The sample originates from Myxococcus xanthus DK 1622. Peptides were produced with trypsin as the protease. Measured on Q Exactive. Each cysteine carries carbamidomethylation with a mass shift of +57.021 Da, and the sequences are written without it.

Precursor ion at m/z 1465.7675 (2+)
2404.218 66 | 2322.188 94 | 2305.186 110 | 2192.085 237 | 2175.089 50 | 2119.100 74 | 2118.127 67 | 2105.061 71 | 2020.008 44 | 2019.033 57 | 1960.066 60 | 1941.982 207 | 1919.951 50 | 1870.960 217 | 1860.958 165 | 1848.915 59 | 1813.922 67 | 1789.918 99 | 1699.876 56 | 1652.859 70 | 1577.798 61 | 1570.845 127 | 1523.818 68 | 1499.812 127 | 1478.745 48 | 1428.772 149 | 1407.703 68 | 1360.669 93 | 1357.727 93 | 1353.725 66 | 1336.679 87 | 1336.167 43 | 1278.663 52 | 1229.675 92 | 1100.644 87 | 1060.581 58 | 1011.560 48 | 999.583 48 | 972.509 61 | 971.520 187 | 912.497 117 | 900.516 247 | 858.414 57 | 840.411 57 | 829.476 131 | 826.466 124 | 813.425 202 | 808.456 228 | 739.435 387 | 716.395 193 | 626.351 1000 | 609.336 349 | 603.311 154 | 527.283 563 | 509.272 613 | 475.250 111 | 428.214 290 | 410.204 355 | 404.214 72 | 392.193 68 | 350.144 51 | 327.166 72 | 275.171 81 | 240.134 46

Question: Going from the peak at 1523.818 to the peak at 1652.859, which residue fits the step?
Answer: The residue mass of glutamate (E) is 129.043, which matches the gap of 129.041.

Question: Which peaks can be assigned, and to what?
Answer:
mz,ion
609.336,y5+
813.425,y7+
912.497,y8+
1011.560,y9+
1353.725,y13+
1523.818,y15+
1652.859,y16+
1789.918,y17+
1860.958,y18+
858.414,b9+
1278.663,b13+
1407.703,b14+
1478.745,b15+
1577.798,b16+
1848.915,b19+
1919.951,b20+
2019.033,b21+
2118.127,b22+
2175.089,b23+
2322.188,b24+
1336.167,b27++
1336.679,y13-NH3+
1941.982,y19-H2O+
840.411,b9-H2O+
350.144,internal PHD

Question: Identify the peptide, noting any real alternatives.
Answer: LGTAEVESALVAHEAVAEAAVVGFPHDLK, probability 99%

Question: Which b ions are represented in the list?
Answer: b9, b13, b14, b15, b16, b19, b20, b21, b22, b23, b24 and b27.